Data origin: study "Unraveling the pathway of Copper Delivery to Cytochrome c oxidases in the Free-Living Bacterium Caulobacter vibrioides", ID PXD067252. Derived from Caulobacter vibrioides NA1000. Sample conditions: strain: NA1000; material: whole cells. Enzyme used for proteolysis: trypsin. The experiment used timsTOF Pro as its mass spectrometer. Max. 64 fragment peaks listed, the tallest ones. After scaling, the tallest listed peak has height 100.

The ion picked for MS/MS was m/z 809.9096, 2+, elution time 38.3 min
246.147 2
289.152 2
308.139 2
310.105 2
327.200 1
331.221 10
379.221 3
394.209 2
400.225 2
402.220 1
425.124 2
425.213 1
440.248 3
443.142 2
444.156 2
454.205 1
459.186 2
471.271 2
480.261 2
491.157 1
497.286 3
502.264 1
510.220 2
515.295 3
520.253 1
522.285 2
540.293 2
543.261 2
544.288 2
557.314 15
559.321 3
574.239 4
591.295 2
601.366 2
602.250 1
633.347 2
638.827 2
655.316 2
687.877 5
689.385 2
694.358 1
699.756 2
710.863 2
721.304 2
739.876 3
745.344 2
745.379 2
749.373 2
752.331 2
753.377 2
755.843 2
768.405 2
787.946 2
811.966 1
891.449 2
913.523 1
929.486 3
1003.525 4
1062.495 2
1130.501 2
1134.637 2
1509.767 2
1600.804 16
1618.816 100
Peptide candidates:
* EDESLFLIDPERR	very strong
Modified residues: none
Elemental formula: C70H111N19O25
Intensity explained: 56%
Bond coverage: 6 of 12
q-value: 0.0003
Order not shown by the fragments: E3-L5, L7-D9, P10-E11
Annotated peaks: 331.221 y2, 557.314 y4, 687.877 y11²⁺, 745.379 y12²⁺, 574.239 b5, 721.304 b6, 1062.495 b9, 540.293 y4-NH3, 655.316 y5-NH3, 768.405 y6-NH3, 443.142 b4-H2O, 1618.816 p